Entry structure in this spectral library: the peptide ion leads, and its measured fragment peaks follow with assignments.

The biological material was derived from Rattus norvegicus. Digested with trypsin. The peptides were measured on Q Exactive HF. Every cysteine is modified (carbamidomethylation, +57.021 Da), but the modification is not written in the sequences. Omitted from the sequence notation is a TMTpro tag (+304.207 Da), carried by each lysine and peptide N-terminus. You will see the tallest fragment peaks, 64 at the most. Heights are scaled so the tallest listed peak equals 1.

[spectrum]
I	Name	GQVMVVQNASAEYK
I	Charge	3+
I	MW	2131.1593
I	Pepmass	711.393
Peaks
110.071 | 0.015
136.076 | 0.024 <immonium Y>
158.092 | 0.024 <internal-NA-CO>
159.076 | 0.025 <internal-AS>
171.149 | 0.019 <internal-VV-CO>
186.087 | 0.037 <internal-NA>
199.144 | 0.019 <internal-VV>
201.087 | 0.017 <internal-AE>
225.098 | 0.021
226.082 | 0.038
228.134 | 0.072 <internal-QV>
230.170 | 0.047
233.180 | 0.021
243.109 | 0.068 <internal-QN>
255.109 | 0.022
296.135 | 0.015
297.119 | 0.021
305.214 | 0.043 <intact tag>
314.146 | 0.049 <internal-QNA>
323.225 | 0.025
325.148 | 0.023
342.177 | 0.044 <internal-VQN>
349.114 | 0.017
362.236 | 0.017 <b1>
366.141 | 0.034
383.168 | 0.016
388.288 | 0.025
413.215 | 0.028 <internal-VQNA>
450.317 | 0.017
451.320 | 0.354 <y1>
490.294 | 0.147 <b2>
561.368 | 0.048 <a3>
564.405 | 0.015
588.359 | 0.025
589.363 | 0.578 <b3>
613.382 | 0.017
614.383 | 0.399 <y2>
640.326 | 0.020
692.408 | 0.036 <a4>
719.401 | 0.041
720.404 | 1.000 <b4>
725.416 | 0.058 <y3-H2O>
743.426 | 0.265 <y3>
791.477 | 0.064 <a5>
814.463 | 0.203 <y4>
818.469 | 0.037
819.472 | 0.968 <b5>
883.485 | 0.028 <y5-H2O>
890.546 | 0.026 <a6>
901.495 | 0.291 <y5>
917.539 | 0.016
918.540 | 0.477 <b6>
935.565 | 0.016
972.532 | 0.080 <y6>
1045.613 | 0.021
1046.599 | 0.092 <b7>
1069.550 | 0.019 <y7-NH3>
1086.575 | 0.077 <y7>
1143.615 | 0.018 <b8-NH3>
1160.643 | 0.072 <b8>
1196.622 | 0.017 <y8-H2O>
1197.608 | 0.026 <y8-NH3>
1214.635 | 0.025 <y8>
1231.679 | 0.197 <b9>
Match probability: 99%